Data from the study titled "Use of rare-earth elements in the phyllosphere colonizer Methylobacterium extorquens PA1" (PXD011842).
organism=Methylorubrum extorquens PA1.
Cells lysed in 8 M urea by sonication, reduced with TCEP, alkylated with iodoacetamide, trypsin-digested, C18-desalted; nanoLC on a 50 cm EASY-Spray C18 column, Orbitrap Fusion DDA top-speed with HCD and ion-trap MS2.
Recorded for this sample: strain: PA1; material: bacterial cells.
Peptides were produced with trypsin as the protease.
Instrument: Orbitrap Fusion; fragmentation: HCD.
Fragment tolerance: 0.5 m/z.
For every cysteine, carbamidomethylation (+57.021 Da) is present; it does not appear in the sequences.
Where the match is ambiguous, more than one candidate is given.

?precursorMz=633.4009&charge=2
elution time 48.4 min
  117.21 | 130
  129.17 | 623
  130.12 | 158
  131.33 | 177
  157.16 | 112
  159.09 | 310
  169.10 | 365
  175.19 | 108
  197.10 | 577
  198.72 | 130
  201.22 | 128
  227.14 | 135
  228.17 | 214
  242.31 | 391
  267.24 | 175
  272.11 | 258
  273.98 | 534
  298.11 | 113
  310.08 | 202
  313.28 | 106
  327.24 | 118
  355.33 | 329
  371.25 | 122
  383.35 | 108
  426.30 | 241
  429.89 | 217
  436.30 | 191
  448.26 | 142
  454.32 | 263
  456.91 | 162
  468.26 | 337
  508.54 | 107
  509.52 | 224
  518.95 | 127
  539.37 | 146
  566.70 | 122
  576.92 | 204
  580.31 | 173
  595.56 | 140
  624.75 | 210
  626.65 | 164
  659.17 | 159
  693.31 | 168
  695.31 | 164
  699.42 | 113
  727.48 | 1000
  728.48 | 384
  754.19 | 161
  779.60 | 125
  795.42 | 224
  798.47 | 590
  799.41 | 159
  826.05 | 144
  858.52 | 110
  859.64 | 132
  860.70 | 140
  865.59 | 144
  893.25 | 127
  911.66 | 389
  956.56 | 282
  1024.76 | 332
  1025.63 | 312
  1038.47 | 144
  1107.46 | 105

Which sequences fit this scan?
LKLLAPVEQVR
Match probability: 0.99

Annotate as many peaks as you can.
- y1, 175.19
- y2, 273.98
- y6, 727.48
- y7, 798.47
- y8, 911.66
- y9, 1024.76
- y10++, 576.92
- b2, 242.31
- b3, 355.33
- b4, 468.26
- b5, 539.37
- y1-H2O, 157.16
- a3, 327.24
- precursor-H2O++, 624.75
- y6 isotope, 728.48
- y7 isotope, 799.41